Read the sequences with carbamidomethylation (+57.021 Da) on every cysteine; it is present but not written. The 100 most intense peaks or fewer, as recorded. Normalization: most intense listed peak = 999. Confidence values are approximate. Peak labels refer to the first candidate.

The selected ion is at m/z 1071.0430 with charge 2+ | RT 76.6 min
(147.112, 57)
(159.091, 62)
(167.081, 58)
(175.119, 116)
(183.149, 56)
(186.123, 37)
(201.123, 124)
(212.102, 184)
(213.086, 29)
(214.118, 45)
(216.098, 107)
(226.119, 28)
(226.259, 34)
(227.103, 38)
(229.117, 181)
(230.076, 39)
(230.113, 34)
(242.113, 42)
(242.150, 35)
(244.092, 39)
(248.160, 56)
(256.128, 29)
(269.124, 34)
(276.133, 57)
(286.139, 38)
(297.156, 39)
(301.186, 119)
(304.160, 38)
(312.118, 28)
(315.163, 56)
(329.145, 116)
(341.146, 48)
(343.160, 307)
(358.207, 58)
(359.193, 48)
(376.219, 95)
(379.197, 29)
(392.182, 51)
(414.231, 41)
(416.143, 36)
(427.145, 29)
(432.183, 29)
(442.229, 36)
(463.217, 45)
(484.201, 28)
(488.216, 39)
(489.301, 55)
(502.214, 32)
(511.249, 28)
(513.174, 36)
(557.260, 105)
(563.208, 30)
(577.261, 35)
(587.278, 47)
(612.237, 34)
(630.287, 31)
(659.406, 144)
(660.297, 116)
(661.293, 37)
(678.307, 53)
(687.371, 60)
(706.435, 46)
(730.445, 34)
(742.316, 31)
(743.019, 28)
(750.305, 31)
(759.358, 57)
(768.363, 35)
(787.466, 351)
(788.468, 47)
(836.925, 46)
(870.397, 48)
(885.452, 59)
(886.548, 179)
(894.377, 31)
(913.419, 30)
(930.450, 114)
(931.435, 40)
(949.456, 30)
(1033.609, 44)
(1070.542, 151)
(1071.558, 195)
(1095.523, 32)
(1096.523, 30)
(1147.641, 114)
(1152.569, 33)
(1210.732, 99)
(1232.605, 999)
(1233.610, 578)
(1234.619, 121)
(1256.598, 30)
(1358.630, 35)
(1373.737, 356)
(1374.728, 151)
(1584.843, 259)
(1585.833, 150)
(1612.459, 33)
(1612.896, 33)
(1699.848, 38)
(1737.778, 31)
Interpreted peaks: 147.112 is y1 +K, 248.160 is y2 +T, 376.219 is y3 +Q, 489.301 is y4 +I, 659.406 is y6 +GI, 730.445 is y7 +A, 787.466 is y8 +G, 886.548 is y9 +V, 1033.609 is y10 +F, 1147.641 is y11 +N, 1373.737 is y13 +PE, 687.371 is y13²⁺, 1584.843 is y15 +PN, 1699.848 is y16 +D, 229.117 is b2 +LD, 343.160 is b3 +N, 442.229 is b4 +V, 557.260 is b5 +D, 768.363 is b7 +PN, 358.207 is y3-H2O, 359.193 is y3-NH3, 201.123 is a2, 315.163 is a3, 414.231 is a4, 242.150 is internal AGI, 329.145 is internal DNV, 341.146 is internal NPE, 488.216 is internal PENF, 587.278 is internal PENFV, 788.468 is y8 iso1, 1585.833 is y15 iso1
Top candidate: LDNVDPNPENFVGAGIIQTK [confident]
Modifications: none; Calculated monoisotopic mass: 2140.0800 Da; Precursor error: -4.0 ppm; Share of listed intensity explained: 39%; Bonds covered: 15 of 19

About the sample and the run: This sample is of Homo sapiens origin. Conditions of this sample: clinical group: rheumatoid arthritis; material: CD4+ T cells; treatment: tocilizumab; time: 4 months; method: LC-MS/MS Q Exactive. The experiment used HCD for fragmentation.